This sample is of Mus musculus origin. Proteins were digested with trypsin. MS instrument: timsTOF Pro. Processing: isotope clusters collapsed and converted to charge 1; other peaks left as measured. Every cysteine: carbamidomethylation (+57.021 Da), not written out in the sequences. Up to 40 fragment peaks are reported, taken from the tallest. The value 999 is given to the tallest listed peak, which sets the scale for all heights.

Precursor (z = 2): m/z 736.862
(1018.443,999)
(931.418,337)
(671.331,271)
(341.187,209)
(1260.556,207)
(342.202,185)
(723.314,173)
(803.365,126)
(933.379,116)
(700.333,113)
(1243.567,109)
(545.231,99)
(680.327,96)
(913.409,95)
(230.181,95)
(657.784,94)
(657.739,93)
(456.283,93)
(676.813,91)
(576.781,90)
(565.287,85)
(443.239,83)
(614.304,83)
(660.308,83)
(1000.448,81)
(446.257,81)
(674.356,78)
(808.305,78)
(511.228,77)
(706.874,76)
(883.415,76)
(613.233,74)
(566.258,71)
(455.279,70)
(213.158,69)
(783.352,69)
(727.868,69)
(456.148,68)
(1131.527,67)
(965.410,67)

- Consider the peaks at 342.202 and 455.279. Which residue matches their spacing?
  The step is 113.077; leucine or isoleucine (L/I) has residue mass 113.084 and matches it.

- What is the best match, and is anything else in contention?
  1. LVEISEMGCLHGK | 99%

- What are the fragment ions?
  b2 = 213.158, y3 = 341.187, b3 = 342.202, b4 = 455.279, y10 2+ = 566.258, y5 = 614.304, y6 = 671.331, y12 2+ = 680.327, parent-H2O 2+ = 727.868, y8-H2O = 913.409, y8 = 931.418, y9-H2O = 1000.448, y9 = 1018.443, y10 = 1131.527, y11-NH3 = 1243.567, y11 = 1260.556

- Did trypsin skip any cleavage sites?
  None were missed.

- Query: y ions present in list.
  y3, y5, y6, y8, y9, y10, y11 and y12.

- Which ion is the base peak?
  That's y9 at m/z 1018.443, in other words the last 9 residues (SEMGCLHGK), charge 1+.